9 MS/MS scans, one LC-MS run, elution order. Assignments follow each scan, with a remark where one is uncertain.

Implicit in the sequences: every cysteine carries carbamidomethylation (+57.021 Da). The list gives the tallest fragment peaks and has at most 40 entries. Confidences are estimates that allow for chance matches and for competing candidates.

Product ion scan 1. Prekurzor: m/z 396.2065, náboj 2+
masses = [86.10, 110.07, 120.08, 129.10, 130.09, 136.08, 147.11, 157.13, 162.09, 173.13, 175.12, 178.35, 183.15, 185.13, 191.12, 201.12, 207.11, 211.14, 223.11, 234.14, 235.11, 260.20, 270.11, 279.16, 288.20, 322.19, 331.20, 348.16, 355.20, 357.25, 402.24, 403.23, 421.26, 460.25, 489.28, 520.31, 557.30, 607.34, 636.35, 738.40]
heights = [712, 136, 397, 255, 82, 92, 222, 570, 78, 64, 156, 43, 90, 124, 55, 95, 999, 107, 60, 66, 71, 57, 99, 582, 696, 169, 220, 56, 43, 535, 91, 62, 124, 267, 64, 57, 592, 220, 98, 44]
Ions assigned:
y(1) +R	175.12
y(2) +L	288.20
y(3) +D	403.23
y(4) +G	460.25
y(5) +P	557.30
y(5)++	279.16
b(2) +SF	235.11
a(2)	207.11
internal PGD	270.11
imm(L/I)	86.10
imm(F)	120.08
Shortlist:
#1 SFPGDLR, probability 0.98

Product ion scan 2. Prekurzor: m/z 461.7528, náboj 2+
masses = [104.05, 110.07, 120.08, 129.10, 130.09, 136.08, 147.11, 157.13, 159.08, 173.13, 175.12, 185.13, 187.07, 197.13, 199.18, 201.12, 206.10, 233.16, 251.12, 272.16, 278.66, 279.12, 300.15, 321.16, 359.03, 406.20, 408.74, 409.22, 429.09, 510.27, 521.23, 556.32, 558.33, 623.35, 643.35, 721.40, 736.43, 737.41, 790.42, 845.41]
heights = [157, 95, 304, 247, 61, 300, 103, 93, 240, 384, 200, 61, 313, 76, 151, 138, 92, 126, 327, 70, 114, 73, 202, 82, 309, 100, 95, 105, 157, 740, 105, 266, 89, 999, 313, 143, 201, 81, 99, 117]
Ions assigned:
y(1) +R	175.12
y(3) +AY	409.22
y(4) +T	510.27
y(5) +I	623.35
y(6) +I	736.43
b(2) +DA	187.07
b(3) +I	300.15
y(2)-NH3	321.16
a(2)	159.08
a(3)	272.16
internal AI-CO	157.13
internal AI	185.13
imm(Y)	136.08
Shortlist:
#1 DAIITAYR, probability 0.99

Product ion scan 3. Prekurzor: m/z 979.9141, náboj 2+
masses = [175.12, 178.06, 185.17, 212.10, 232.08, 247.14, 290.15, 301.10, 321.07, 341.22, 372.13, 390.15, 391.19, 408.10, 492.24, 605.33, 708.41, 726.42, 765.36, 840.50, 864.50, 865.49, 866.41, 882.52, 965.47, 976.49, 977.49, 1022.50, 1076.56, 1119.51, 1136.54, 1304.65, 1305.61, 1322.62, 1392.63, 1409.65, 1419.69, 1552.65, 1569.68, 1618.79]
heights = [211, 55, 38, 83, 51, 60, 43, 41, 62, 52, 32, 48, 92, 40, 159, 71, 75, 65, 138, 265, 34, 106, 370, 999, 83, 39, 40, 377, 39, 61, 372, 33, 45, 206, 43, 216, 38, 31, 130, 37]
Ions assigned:
y(1) +R	175.12
y(2) +D	290.15
y(3) +T	391.19
y(4) +T	492.24
y(5) +L	605.33
y(6) +C	765.36
y(7) +T	866.41
y(8) +V	965.47
y(9) +G	1022.50
y(10) +N	1136.54
y(11) +W	1322.62
y(12) +S	1409.65
y(13) +C	1569.68
b(4)	390.15
y(10)-NH3	1119.51
y(12)-NH3	1392.63
y(13)-NH3	1552.65
b(3)-H2O	212.10
b(4)-H2O	372.13
internal AC	232.08
internal CC	321.07
internal CCS	408.10
Shortlist:
#1 GTACCSWNGVTCLTTDR, probability 0.99

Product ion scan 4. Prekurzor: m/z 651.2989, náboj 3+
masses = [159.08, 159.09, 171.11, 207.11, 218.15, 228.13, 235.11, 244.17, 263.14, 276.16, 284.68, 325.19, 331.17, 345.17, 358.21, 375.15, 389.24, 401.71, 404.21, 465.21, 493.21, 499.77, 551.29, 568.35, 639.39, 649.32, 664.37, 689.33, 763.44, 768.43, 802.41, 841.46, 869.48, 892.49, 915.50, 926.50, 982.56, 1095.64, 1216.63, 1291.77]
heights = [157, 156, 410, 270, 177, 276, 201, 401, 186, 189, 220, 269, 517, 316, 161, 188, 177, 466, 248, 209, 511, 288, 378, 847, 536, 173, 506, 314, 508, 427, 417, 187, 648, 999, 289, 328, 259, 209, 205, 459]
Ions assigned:
y(2) +EK	276.16
y(3) +I	389.24
y(5) +EM	649.32
b(2) +LN	228.13
imm(W)	159.09
Shortlist:
#1 LNVCKEEEDWEMIEK, probability 0.90
Apparently also in the isolation window: VAPEEHPVLLTEAPLNPK [z=3] - b(2) 171.11, y(2) 244.17, y(3) 358.21, y(5) 568.35, y(6) 639.39, y(7) 768.43, y(8) 869.48, y(9) 982.56, y(10) 1095.64, y(12) 1291.77

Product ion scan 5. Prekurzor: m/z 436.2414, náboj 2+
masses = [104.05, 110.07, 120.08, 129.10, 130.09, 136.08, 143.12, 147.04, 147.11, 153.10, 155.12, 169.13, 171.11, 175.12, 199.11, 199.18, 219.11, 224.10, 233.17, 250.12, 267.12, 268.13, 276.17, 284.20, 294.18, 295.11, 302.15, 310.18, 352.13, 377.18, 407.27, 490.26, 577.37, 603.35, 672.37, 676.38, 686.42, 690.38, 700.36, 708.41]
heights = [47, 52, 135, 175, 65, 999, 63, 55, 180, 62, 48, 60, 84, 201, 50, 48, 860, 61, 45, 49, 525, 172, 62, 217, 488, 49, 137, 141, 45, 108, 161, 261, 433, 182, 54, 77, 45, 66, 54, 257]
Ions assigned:
y(1) +K	147.11
y(2) +F	294.18
y(3) +I	407.27
y(5) +GI	577.37
y(6) +M	708.41
b(2) +YM	295.11
b(3) +G	352.13
y(1)-H2O	129.10
y(1)-NH3	130.09
y(2)-H2O	276.17
a(2)	267.12
internal GI-CO	143.12
internal GI	171.11
internal GII	284.20
internal MGI	302.15
imm(M)	104.05
imm(F)	120.08
imm(Y)	136.08
Shortlist:
#1 YMGIIFK, probability 0.99

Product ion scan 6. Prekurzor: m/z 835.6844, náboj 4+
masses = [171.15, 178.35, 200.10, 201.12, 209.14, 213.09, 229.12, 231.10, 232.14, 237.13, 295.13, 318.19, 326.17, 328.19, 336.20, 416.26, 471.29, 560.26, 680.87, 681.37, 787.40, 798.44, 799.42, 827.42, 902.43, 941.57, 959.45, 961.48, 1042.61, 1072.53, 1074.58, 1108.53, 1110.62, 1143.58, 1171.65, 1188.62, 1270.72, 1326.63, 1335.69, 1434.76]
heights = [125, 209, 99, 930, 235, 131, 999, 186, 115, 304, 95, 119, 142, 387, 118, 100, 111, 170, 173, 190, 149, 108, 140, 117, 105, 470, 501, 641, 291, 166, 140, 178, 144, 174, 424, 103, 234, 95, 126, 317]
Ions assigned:
y(8)	941.57
y(8)++	471.29
y(9) +T	1042.61
y(10) +E	1171.65
y(11) +V	1270.72
b(2) +DL	229.12
b(3) +V	328.19
a(2)	201.12
internal AQ	200.10
internal ET-H2O	213.09
internal ET	231.10
internal PEV	326.17
Shortlist:
#1 DLVVEETEKPIEETEEAQVETPEVVEIKK, probability 0.60
Apparently also in the isolation window: RVQLAETYLSQAALGDANADAIGR [z=3] - y(2) 232.14, y(4) 416.26, y(8) 787.40, b(7) 798.44, y(9) 902.43, y(10) 959.45, y(11) 1072.53, y(12) 1143.58

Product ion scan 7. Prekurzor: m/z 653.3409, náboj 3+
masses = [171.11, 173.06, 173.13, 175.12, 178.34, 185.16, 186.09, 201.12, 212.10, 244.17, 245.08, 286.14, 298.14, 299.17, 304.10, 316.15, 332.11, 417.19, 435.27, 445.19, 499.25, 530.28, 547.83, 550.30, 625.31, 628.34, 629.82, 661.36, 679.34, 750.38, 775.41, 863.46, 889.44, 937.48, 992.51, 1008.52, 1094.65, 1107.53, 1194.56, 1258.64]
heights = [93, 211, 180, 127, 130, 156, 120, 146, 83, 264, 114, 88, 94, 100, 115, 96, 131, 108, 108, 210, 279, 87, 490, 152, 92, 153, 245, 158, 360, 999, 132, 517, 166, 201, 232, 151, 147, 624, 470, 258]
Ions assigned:
y(1) +R	175.12
y(5)	628.34
y(6) +F	775.41
y(10)	1258.64
y(10)++	629.82
b(2) +GI	171.11
Shortlist:
#1 GIGIDMIPEEKFPELNR, probability 0.90
Apparently also in the isolation window: LSDELAEDLFR [z=2] - b(2) 201.12, b(3) 316.15, y(3) 435.27, b(4) 445.19, y(4) 550.30, y(5) 679.34, y(6) 750.38, y(7) 863.46, y(8) 992.51, y(9) 1107.53, y(10) 1194.56

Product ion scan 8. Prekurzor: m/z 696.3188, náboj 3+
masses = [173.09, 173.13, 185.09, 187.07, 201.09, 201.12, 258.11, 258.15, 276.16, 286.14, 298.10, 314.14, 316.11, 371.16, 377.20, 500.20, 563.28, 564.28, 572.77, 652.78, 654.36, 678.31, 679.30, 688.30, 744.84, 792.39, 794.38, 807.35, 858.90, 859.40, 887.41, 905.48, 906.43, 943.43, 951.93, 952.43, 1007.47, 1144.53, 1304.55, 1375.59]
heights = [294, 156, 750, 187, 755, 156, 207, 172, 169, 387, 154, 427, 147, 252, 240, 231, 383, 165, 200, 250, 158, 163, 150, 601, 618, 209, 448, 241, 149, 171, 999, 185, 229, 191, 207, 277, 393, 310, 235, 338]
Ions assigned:
y(2) +EK	276.16
y(3) +T	377.20
y(4) +W	563.28
y(5) +D	678.31
y(6) +E	807.35
y(7) +V	906.43
y(8) +T	1007.47
y(9) +H	1144.53
y(9)++	572.77
y(10) +C	1304.55
y(10)++	652.78
y(11) +A	1375.59
y(11)++	688.30
y(12)++ +I	744.84
y(13)++ +V	794.38
y(14)++ +E	858.90
y(15)++ +G	887.41
y(16)++ +E	951.93
b(2) +(+42.01)-AA	185.09
b(3) +E	314.14
b(4) +G	371.16
b(5) +E	500.20
b(9)	943.43
y(2)-H2O	258.15
y(11)-H2O++	679.30
a(3)	286.14
internal AE-CO	173.09
internal TV-CO	173.13
internal EG	187.07
internal AE	201.09
internal TV	201.12
internal AEG	258.11
internal EGE-H2O	298.10
internal EGE	316.11
y(14)++ M+1	859.40
y(16)++ M+1	952.43
Shortlist:
#1 (+42.01)-AAEGEVIACHTVEDWTEK, probability 0.99

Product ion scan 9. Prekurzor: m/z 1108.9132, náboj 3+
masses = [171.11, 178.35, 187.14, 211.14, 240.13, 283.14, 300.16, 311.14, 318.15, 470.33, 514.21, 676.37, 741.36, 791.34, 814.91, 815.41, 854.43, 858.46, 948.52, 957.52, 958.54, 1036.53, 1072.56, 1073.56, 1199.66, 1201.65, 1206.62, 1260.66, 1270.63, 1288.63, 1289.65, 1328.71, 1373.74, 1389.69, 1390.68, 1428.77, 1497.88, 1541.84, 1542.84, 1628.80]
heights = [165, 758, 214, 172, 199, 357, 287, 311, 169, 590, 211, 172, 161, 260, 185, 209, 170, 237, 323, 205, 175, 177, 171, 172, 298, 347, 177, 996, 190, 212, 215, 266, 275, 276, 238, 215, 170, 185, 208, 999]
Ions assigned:
y(8)	858.46
y(9) +V	957.52
y(10) +D	1072.56
y(12) +SE	1288.63
y(13) +T	1389.69
y(16) +PAA	1628.80
y(16)++	814.91
y(6)-NH3++	300.16
y(12)-H2O	1270.63
a(2)	187.14
internal PAA	240.13
internal PATED	514.21
y(16)++ M+1	815.41
y(10) M+1	1073.56
Shortlist:
#1 TLPVVNPATEDIIGYIPAATSEDVELAVEAAR, probability 0.60

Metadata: The sample is from Arabidopsis thaliana. The sample: material: whole seedlings; time: 11 days old. The peptides result from digestion with trypsin. Instrument: Orbitrap Fusion Lumos (fragmentation by HCD).